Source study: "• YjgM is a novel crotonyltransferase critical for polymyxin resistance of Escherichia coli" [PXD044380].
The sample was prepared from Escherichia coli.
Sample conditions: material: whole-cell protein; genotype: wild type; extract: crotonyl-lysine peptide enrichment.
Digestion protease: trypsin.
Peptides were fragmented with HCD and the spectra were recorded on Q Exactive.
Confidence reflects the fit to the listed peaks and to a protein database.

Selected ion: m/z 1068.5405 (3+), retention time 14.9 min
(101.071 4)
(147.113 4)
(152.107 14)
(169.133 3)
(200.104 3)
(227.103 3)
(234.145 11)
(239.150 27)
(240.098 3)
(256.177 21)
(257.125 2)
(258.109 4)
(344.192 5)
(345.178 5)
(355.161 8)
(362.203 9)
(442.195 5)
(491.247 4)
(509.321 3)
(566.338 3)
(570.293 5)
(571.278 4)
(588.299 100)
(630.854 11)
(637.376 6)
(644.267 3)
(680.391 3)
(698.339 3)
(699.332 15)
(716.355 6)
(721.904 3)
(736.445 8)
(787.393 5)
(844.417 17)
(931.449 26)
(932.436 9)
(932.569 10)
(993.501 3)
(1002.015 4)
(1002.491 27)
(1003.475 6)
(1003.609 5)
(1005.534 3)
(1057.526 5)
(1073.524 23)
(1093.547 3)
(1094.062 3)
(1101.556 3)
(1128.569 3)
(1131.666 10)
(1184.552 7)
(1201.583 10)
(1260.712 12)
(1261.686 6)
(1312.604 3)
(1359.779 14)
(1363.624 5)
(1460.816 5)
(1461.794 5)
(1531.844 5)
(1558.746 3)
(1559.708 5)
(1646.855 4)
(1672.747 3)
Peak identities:
147.113 y1 +K
234.145 y2 +S
362.203 y3 +Q
491.247 y4 +E
588.299 y5 +P
716.355 y6 +Q
787.393 y7 +A
844.417 y8 +G
931.449 y9 +S
1002.491 y10 +A
1073.524 y11 +A
1201.583 y12 +Q
1672.747 y16
256.177 b2 +VR
509.321 b5 +PGV
637.376 b6 +Q
736.445 b7 +V
932.569 b8 +K[Crotonyl]
1003.609 b9 +A
1131.666 b10 +Q
566.338 b10(2+)
1260.712 b11 +E
630.854 b11(2+)
1359.779 b12 +V
680.391 b12(2+)
1460.816 b13 +T
1531.844 b14 +A
1002.015 b18(2+)
1101.556 b20(2+) +QA
344.192 y3-H2O
345.178 y3-NH3
570.293 y5-H2O
571.278 y5-NH3
698.339 y6-H2O
699.332 y6-NH3
1184.552 y12-NH3
1312.604 y13-NH3
239.150 b2-NH3
721.904 b13-H2O(2+)
993.501 b18-NH3(2+)
1057.526 b19-NH3(2+)
1128.569 b21-NH3(2+)
200.104 internal AQ
227.103 internal PE
240.098 internal QE-H2O
257.125 internal QQ
258.109 internal QE
355.161 internal QPE
442.195 internal PEQS
101.071 imm Q
Assignment: VRPGVQVK[Crotonyl]AQEVTADNNQQAASGAQPEQSK, probability 0.99
Modified residues: crotonylation on K8 | Precursor error: +0.9 ppm | Bond coverage: 23 of 29 | Protein's organism: Escherichia coli | Measured neutral mass: 3202.600 Da